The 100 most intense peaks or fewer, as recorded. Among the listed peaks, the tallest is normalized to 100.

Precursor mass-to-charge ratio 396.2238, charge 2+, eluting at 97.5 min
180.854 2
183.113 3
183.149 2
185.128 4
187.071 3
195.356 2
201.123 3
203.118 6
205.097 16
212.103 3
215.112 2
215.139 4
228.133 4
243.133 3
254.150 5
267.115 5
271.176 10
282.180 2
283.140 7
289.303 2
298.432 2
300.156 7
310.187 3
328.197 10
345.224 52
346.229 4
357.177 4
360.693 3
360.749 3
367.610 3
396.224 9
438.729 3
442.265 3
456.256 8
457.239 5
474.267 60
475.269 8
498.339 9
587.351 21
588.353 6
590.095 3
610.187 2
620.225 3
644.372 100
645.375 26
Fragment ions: y3 = 345.22, y4 = 474.27, y5 = 587.35, y6 = 644.37, b2 = 205.10, y2-17 = 271.18, y3-17 = 328.20, y4-18 = 456.26, y4-17 = 457.24, prec(2+) = 396.22, internal EG = 187.07, internal IE-28 = 215.14, internal IE = 243.13, internal GIE = 300.16, internal GIEG = 357.18, y3 13C = 346.23, y4 13C = 475.27, y5 13C = 588.35, y6 13C = 645.38
Possible identities: {"FGIEGLR": "very high"}
Modifications: none; Formula: C36H58N10O10; Calculated monoisotopic mass: 790.4337 Da; Intensity explained: 80%; Taxon: Chlorobaculum tepidum; Neutral mass: 790.433 Da

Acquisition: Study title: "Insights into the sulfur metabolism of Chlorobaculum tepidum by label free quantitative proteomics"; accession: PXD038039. The sample originates from Chlorobaculum tepidum TLS. The protein sample was treated with trypsin for digestion. Note that fragmentation was by HCD.